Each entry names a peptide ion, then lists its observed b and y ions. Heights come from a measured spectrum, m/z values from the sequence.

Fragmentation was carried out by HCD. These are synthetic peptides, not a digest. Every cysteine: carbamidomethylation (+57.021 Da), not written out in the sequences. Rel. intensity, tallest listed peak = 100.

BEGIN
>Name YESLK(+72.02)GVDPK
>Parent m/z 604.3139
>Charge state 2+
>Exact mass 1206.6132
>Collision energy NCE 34
| idx | m/z | abundance (%) | Ion |
| --- | --- | --- | --- |
| 1 | 147.11 | 8 | y1 |
| 2 | 244.17 | 100 | y2 |
| 3 | 258.14 | 3 | y5^2 |
| 4 | 293.11 | 32 | b2 |
| 5 | 359.19 | 9 | y3 |
| 6 | 380.15 | 13 | b3 |
| 7 | 458.26 | 8 | y4 |
| 8 | 493.23 | 3 | b4 |
| 9 | 515.28 | 27 | y5 |
| 10 | 693.35 | 1 | b5 |
| 11 | 715.40 | 21 | y6 |
| 12 | 750.37 | 1 | b6 |
| 13 | 828.48 | 8 | y7 |
| 14 | 915.51 | 47 | y8 |
| 15 | 964.46 | 1 | b8 |
| 16 | 1044.56 | 9 | y9 |
END

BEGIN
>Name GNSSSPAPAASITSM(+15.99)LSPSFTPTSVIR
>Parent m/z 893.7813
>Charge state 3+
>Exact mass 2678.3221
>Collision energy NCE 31
| idx | m/z | abundance (%) | Ion |
| --- | --- | --- | --- |
| 1 | 172.07 | 10 | b2 |
| 2 | 175.12 | 52 | y1 |
| 3 | 259.10 | 14 | b3 |
| 4 | 288.20 | 12 | y2 |
| 5 | 346.14 | 27 | b4 |
| 6 | 387.23 | 23 | y7^2 |
| 7 | 387.27 | 3 | y3 |
| 8 | 433.17 | 6 | b5 |
| 9 | 474.30 | 1 | y4 |
| 10 | 552.81 | 9 | y10^2 |
| 11 | 596.32 | 22 | y11^2 |
| 12 | 601.26 | 18 | b7 |
| 13 | 672.40 | 40 | y6 |
| 14 | 726.38 | 2 | y13^2 |
| 15 | 773.45 | 15 | y7 |
| 16 | 820.42 | 1 | y15^2 |
| 17 | 840.38 | 1 | b10 |
| 18 | 876.96 | 11 | y16^2 |
| 19 | 920.52 | 16 | y8 |
| 20 | 927.42 | 7 | b11 |
| 21 | 1007.55 | 14 | y9 |
| 22 | 1104.60 | 100 | y10 |
| 23 | 1141.55 | 16 | b13 |
| 24 | 1191.64 | 27 | y11 |
| 25 | 1228.58 | 2 | b14 |
| 26 | 1304.72 | 16 | y12 |
| 27 | 1451.76 | 1 | y13 |
| 28 | 1639.84 | 1 | y15 |
END

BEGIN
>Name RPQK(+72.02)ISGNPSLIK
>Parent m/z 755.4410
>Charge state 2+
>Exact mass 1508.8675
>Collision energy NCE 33
| idx | m/z | abundance (%) | Ion |
| --- | --- | --- | --- |
| 1 | 147.11 | 53 | y1 |
| 2 | 260.20 | 34 | y2 |
| 3 | 373.28 | 14 | y3 |
| 4 | 477.26 | 39 | b8^2 |
| 5 | 525.79 | 12 | b9^2 |
| 6 | 557.37 | 18 | y5 |
| 7 | 569.30 | 19 | b10^2 |
| 8 | 695.42 | 18 | b5 |
| 9 | 782.45 | 5 | b6 |
| 10 | 839.47 | 8 | b7 |
| 11 | 953.52 | 100 | b8 |
| 12 | 1137.60 | 43 | b10 |
| 13 | 1250.69 | 64 | b11 |
| 14 | 1363.77 | 31 | b12 |
END

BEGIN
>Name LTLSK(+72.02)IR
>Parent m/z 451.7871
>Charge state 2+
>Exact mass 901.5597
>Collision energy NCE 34
| idx | m/z | abundance (%) | Ion |
| --- | --- | --- | --- |
| 1 | 175.12 | 27 | y1 |
| 2 | 215.14 | 16 | b2 |
| 3 | 288.18 | 2 | y4^2 |
| 4 | 288.20 | 3 | y2 |
| 5 | 344.72 | 9 | y5^2 |
| 6 | 395.25 | 2 | y6^2 |
| 7 | 415.26 | 3 | b4 |
| 8 | 488.32 | 3 | y3 |
| 9 | 575.35 | 73 | y4 |
| 10 | 615.37 | 1 | b5 |
| 11 | 688.44 | 99 | y5 |
| 12 | 789.48 | 100 | y6 |
END

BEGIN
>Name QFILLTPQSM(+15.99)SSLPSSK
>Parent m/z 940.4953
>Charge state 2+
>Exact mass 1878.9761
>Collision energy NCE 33
| idx | m/z | abundance (%) | Ion |
| --- | --- | --- | --- |
| 1 | 147.11 | 22 | y1 |
| 2 | 234.14 | 16 | y2 |
| 3 | 276.13 | 84 | b2 |
| 4 | 321.18 | 9 | y3 |
| 5 | 389.22 | 100 | b3 |
| 6 | 418.23 | 88 | y4 |
| 7 | 502.30 | 24 | b4 |
| 8 | 531.31 | 10 | y5 |
| 9 | 582.78 | 9 | y11^2 |
| 10 | 615.39 | 6 | b5 |
| 11 | 618.35 | 10 | y6 |
| 12 | 705.38 | 17 | y7 |
| 13 | 939.45 | 11 | y9 |
| 14 | 1164.56 | 81 | y11 |
| 15 | 1265.60 | 40 | y12 |
| 16 | 1378.69 | 20 | y13 |
| 17 | 1491.77 | 11 | y14 |
| 18 | 1604.86 | 7 | y15 |
END

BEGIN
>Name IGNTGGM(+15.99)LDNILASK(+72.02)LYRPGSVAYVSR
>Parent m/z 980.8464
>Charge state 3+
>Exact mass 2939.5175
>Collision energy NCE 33
| idx | m/z | abundance (%) | Ion |
| --- | --- | --- | --- |
| 1 | 171.11 | 9 | b2 |
| 2 | 175.12 | 12 | y1 |
| 3 | 262.15 | 2 | y2 |
| 4 | 285.16 | 16 | b3 |
| 5 | 361.22 | 1 | y3 |
| 6 | 386.20 | 8 | b4 |
| 7 | 443.22 | 1 | b5 |
| 8 | 500.25 | 1 | b6 |
| 9 | 524.28 | 2 | y4 |
| 10 | 546.30 | 6 | y10^2 |
| 11 | 595.32 | 2 | y5 |
| 12 | 627.83 | 8 | y11^2 |
| 13 | 647.28 | 2 | b7 |
| 14 | 684.38 | 8 | y12^2 |
| 15 | 694.39 | 1 | y6 |
| 16 | 760.37 | 7 | b8 |
| 17 | 781.42 | 2 | y7 |
| 18 | 784.43 | 10 | y13^2 |
| 19 | 827.95 | 26 | y14^2 |
| 20 | 863.47 | 48 | y15^2 |
| 21 | 920.01 | 78 | y16^2 |
| 22 | 935.49 | 22 | y9 |
| 23 | 976.55 | 29 | y17^2 |
| 24 | 989.44 | 2 | b10 |
| 25 | 1033.57 | 59 | y18^2 |
| 26 | 1091.09 | 80 | y19^2 |
| 27 | 1091.60 | 100 | y10 |
| 28 | 1147.63 | 55 | y20^2 |
| 29 | 1209.13 | 3 | b23^2 |
| 30 | 1221.15 | 8 | y21^2 |
| 31 | 1249.66 | 13 | y22^2 |
| 32 | 1278.17 | 22 | y23^2 |
| 33 | 1328.69 | 6 | y24^2 |
| 34 | 1383.71 | 4 | b26^2 |
| 35 | 1414.22 | 3 | y26^2 |
END

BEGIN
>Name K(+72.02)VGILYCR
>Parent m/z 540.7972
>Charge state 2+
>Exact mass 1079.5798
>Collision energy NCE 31
| idx | m/z | abundance (%) | Ion |
| --- | --- | --- | --- |
| 1 | 175.12 | 100 | y1 |
| 2 | 300.19 | 84 | b2 |
| 3 | 335.15 | 3 | y2 |
| 4 | 357.21 | 91 | b3 |
| 5 | 391.20 | 1 | y6^2 |
| 6 | 440.74 | 4 | y7^2 |
| 7 | 470.30 | 23 | b4 |
| 8 | 746.44 | 1 | b6 |
END

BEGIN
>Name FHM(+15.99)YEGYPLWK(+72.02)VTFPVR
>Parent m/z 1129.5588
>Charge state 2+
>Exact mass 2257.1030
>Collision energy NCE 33
| idx | m/z | abundance (%) | Ion |
| --- | --- | --- | --- |
| 1 | 175.12 | 14 | y1 |
| 2 | 285.13 | 89 | b2 |
| 3 | 371.24 | 19 | y3 |
| 4 | 432.17 | 30 | b3 |
| 5 | 518.31 | 5 | y4 |
| 6 | 595.23 | 8 | b4 |
| 7 | 619.36 | 16 | y5 |
| 8 | 718.42 | 11 | y6 |
| 9 | 724.28 | 7 | b5 |
| 10 | 781.30 | 11 | b6 |
| 11 | 918.54 | 19 | y7 |
| 12 | 944.36 | 11 | b7 |
| 13 | 1104.62 | 11 | y8 |
| 14 | 1314.76 | 100 | y10 |
| 15 | 1477.82 | 15 | y11 |
| 16 | 1534.84 | 33 | y12 |
| 17 | 1663.88 | 18 | y13 |
| 18 | 1826.95 | 21 | y14 |
END

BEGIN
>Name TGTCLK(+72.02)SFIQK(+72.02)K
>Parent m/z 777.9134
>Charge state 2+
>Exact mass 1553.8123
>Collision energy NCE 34
| idx | m/z | abundance (%) | Ion |
| --- | --- | --- | --- |
| 1 | 147.11 | 86 | y1 |
| 2 | 159.08 | 38 | b2 |
| 3 | 260.12 | 22 | b3 |
| 4 | 347.23 | 100 | y2 |
| 5 | 475.29 | 37 | y3 |
| 6 | 588.37 | 25 | y4 |
| 7 | 735.44 | 16 | y5 |
| 8 | 822.47 | 83 | y6 |
| 9 | 1022.59 | 68 | y7 |
| 10 | 1135.67 | 17 | y8 |
END